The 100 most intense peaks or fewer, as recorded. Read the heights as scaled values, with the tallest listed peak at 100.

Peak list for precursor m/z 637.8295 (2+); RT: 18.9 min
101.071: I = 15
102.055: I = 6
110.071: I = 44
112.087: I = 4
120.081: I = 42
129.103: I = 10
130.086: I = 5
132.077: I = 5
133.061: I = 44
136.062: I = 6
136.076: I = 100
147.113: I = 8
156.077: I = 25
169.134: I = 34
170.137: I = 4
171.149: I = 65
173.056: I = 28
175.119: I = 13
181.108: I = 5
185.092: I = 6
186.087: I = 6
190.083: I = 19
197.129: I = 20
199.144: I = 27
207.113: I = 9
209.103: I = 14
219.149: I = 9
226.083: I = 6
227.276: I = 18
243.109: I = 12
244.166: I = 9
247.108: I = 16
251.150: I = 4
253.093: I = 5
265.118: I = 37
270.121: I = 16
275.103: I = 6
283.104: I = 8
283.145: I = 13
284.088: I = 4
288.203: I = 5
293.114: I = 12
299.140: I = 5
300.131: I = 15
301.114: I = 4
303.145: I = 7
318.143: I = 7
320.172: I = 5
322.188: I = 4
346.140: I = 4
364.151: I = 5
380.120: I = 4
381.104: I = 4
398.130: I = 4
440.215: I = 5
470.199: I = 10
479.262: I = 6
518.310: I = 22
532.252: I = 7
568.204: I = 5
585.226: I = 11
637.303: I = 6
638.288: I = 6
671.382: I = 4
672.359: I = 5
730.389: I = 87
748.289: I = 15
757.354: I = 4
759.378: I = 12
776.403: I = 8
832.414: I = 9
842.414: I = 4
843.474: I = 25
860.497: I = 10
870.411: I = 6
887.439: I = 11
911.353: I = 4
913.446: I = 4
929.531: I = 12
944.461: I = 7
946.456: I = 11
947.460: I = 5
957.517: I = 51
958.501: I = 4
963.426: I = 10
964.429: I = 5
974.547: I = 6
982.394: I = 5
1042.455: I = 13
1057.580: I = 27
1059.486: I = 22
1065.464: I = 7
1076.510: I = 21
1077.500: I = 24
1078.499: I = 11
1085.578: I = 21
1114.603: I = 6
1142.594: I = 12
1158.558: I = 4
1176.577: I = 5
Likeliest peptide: VVYRPDINQGN (0.99)
Mods: none; Formula: C55H87N17O18; Matched intensity: 48%; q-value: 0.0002; Order not shown by the fragments: P5-D6
Assigned peaks:
ion	m/z
y1 +N	133.061
y2 +G	190.083
y3 +Q	318.143
y7	757.354
y8 +R	913.446
y9 +Y	1076.510
b2 +VV	199.144
b4 +YR	518.310
b6 +PD	730.389
b7 +I	843.474
b8 +N	957.517
b8(2+)	479.262
b9 +Q	1085.578
b10 +G	1142.594
y2-17	173.056
y3-18	300.131
y3-17	301.114
y9-17	1059.486
y10-17	1158.558
a2	171.149
a9	1057.580
a10	1114.603
int(QG)	186.087
int(NQ)	243.109
int(YR)	320.172
int(PDIN)	440.215
int(YRPD)	532.252
Imm-Q	101.071
Imm-R-17	112.087
Imm-Y	136.076

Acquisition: Peptides were produced with trypsin as the protease. Fragmentation = HCD.